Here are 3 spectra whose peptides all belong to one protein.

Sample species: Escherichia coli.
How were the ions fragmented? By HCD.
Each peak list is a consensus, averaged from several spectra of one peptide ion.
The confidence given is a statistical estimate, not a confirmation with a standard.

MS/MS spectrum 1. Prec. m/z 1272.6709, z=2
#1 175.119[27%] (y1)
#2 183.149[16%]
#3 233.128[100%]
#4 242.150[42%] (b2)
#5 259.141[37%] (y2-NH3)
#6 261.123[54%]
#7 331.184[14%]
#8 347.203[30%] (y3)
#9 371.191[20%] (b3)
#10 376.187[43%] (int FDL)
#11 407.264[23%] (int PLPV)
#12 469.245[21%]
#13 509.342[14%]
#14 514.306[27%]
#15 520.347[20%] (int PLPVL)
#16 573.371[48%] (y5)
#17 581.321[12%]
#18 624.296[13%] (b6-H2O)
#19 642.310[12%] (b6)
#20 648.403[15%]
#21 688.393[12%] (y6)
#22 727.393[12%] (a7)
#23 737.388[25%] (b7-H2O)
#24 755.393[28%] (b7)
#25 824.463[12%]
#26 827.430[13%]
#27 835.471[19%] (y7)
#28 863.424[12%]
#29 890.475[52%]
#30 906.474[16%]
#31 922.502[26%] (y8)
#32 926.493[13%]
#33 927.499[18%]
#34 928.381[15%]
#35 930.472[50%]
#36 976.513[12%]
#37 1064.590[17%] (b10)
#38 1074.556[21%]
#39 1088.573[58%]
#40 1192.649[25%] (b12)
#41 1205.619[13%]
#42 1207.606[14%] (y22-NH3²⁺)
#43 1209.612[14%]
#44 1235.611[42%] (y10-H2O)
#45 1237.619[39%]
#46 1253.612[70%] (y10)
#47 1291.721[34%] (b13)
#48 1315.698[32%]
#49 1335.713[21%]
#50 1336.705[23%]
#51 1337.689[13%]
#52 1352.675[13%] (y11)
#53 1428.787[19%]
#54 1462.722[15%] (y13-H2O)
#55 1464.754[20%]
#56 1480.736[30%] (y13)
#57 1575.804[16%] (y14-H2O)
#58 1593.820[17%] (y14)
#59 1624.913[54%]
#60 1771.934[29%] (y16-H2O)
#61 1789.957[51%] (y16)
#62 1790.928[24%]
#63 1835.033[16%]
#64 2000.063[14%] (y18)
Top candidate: LQESSPLPVLGAVPW(triox)SFDLIATR [secure, 99%]

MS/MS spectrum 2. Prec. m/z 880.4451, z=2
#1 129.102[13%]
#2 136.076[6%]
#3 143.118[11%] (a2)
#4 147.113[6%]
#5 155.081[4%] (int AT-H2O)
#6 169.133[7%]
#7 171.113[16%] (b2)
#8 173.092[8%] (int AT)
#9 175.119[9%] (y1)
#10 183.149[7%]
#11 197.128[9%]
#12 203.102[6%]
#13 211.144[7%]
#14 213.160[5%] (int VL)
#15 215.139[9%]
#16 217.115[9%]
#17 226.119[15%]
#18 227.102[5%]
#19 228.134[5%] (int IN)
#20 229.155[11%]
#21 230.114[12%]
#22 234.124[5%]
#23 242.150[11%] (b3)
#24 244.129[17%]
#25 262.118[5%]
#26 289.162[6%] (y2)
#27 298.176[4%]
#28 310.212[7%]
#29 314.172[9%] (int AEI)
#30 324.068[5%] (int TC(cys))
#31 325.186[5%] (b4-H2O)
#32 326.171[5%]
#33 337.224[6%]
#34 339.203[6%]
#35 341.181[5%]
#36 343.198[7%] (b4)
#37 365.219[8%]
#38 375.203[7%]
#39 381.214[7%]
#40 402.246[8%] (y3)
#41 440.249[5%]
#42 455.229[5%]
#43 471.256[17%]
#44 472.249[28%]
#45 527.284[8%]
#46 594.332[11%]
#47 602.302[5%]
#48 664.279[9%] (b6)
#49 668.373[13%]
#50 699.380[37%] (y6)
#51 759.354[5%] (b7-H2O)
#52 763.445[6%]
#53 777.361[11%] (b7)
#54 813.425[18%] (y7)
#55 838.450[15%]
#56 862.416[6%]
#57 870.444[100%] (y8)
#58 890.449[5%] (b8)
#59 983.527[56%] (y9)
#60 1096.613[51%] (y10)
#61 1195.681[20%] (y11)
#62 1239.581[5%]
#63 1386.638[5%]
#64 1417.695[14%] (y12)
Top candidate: GIATC(cys)VLLGNPAEINR [secure, 99%]

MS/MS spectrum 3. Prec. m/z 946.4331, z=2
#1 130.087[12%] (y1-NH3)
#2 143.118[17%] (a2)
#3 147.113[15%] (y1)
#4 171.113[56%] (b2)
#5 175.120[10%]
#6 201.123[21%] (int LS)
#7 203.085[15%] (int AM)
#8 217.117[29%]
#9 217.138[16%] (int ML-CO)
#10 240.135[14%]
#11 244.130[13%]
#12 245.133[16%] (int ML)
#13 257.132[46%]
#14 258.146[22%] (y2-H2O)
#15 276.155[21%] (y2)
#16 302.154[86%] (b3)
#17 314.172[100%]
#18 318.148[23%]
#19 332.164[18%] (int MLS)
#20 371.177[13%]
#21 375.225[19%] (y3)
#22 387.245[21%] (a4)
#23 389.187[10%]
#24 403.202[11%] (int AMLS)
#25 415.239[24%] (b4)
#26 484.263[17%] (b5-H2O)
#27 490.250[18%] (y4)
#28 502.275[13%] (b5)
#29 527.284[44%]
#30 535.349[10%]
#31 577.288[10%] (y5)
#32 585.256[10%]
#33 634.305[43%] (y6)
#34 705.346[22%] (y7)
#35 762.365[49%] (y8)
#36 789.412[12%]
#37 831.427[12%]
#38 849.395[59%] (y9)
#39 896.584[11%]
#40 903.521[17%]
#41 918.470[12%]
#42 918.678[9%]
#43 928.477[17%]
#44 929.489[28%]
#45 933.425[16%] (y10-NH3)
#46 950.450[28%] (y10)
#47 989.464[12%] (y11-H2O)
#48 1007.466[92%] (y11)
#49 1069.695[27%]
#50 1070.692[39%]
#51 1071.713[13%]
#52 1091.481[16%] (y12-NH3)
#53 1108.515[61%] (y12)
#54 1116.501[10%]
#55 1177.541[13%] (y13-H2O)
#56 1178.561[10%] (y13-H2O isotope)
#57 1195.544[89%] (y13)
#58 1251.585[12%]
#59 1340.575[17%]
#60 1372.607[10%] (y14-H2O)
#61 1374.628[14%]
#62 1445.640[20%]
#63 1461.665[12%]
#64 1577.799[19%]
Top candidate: VAMLSY(diox)STGTSGAGSDVEK [secure, 99%]

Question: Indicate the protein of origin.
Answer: Phosphate acetyltransferase (pta, P0A9M8).

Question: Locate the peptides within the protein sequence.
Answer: LQESSPLPVLGAVPWSFDLIATR (209-231), GIATCVLLGNPAEINR (428-443), VAMLSYSTGTSGAGSDVEK (586-604).

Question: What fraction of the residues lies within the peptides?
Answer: They cover 8% of the protein, 58 of its 714 residues.